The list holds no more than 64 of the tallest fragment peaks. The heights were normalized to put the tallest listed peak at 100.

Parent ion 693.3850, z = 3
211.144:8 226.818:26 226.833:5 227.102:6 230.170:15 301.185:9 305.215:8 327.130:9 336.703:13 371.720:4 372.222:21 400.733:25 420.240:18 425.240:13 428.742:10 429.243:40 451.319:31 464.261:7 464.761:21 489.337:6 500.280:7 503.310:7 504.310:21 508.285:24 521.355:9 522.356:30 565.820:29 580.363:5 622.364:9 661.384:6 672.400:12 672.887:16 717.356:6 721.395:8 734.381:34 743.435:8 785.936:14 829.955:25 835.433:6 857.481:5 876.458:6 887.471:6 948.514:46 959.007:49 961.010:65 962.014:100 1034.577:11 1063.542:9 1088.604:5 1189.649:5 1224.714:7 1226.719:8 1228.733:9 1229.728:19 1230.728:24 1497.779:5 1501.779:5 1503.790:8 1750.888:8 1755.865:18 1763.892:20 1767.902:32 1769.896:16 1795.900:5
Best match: [TMTpro]-DYK[TMTpro]DLTPEVSFR (99%)
Modified residues: a TMTpro tag on the N-terminus and a TMTpro tag on K3 | Theoretical neutral mass: 2077.1341 Da | Cleavages seen: 6 of 11 | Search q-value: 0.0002 | Measured neutral mass: 2077.133 Da | Residues the ladder does not order: Y2-K3, P7-E8, V9-R12
Matched peaks:
211.144 8 none
226.818 26 none
226.833 5 none
227.102 6 none
230.170 15 none
301.185 9 none
305.215 8 tag ion
327.130 9 none
336.703 13 none
371.720 4 none
372.222 21 none
400.733 25 none
420.240 18 b1
425.240 13 none
428.742 10 none
429.243 40 none
451.319 31 none
464.261 7 none
464.761 21 none
489.337 6 none
500.280 7 none
503.310 7 none
504.310 21 none
508.285 24 y4
521.355 9 none
522.356 30 none
565.820 29 b4(2+)
580.363 5 none
622.364 9 b5(2+)
661.384 6 none
672.400 12 none
672.887 16 b6(2+)
717.356 6 y6-NH3
721.395 8 none
734.381 34 y6
743.435 8 none
785.936 14 b8(2+)
829.955 25 y11(2+)
835.433 6 y7
857.481 5 none
876.458 6 none
887.471 6 none
948.514 46 y8
959.007 49 none
961.010 65 none
962.014 100 none
1034.577 11 none
1063.542 9 y9
1088.604 5 none
1189.649 5 none
1224.714 7 none
1226.719 8 none
1228.733 9 none
1229.728 19 none
1230.728 24 none
1497.779 5 none
1501.779 5 none
1503.790 8 none
1750.888 8 none
1755.865 18 none
1763.892 20 none
1767.902 32 none
1769.896 16 none
1795.900 5 none
Likely co-fragmented peptide: [TMTpro]-GAAPAAGGAAAGGMPLVDPNDSVAK[TMTpro] (4+, m/z 694.12): 451.319 = y1 | 504.310 = b3 | 522.356 = y2 | 672.400 = b5 | 743.435 = b6 | 857.481 = b8 | 1034.577 = y7

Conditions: Protease used: trypsin. The mass spectrometer was Orbitrap Fusion Lumos.